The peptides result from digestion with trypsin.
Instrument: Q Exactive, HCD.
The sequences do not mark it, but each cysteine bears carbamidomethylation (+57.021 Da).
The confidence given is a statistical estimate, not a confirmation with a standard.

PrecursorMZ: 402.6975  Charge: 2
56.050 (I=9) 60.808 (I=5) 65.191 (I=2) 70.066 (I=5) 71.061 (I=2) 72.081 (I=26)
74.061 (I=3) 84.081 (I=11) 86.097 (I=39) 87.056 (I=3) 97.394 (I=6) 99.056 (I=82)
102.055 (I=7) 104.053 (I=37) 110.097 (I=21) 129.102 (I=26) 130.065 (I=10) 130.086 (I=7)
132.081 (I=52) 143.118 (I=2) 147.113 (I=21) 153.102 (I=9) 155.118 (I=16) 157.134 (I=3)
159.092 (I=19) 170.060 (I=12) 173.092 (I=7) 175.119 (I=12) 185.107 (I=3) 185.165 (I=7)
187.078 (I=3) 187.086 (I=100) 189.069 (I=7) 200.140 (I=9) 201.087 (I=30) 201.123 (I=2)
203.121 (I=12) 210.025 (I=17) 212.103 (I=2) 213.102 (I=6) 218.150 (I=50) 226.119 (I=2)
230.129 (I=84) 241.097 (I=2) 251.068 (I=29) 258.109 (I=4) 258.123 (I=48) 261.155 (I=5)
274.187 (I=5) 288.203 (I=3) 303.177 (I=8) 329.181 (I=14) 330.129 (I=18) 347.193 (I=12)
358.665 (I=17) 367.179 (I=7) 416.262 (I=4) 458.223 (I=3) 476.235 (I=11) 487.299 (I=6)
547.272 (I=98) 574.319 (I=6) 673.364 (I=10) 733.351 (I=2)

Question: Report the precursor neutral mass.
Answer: Applying (m/z − 1.00728) × 2 yields 803.380 Da.

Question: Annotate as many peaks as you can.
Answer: 147.113 = y1, 218.150 = y2, 347.193 = y3, 476.235 = y4, 547.272 = y5, 733.351 = y6, 367.179 = y6^2, 258.123 = b2, 129.102 = y1-18, 130.086 = y1-17, 200.140 = y2-18, 201.123 = y2-17, 329.181 = y3-18, 458.223 = y4-18, 358.665 = y6-17^2, 230.129 = a2, 330.129 = internal AEE, 84.081 = imm. K-17, 102.055 = imm. E, 159.092 = imm. W

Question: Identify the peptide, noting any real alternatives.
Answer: AWAEEAK (secure)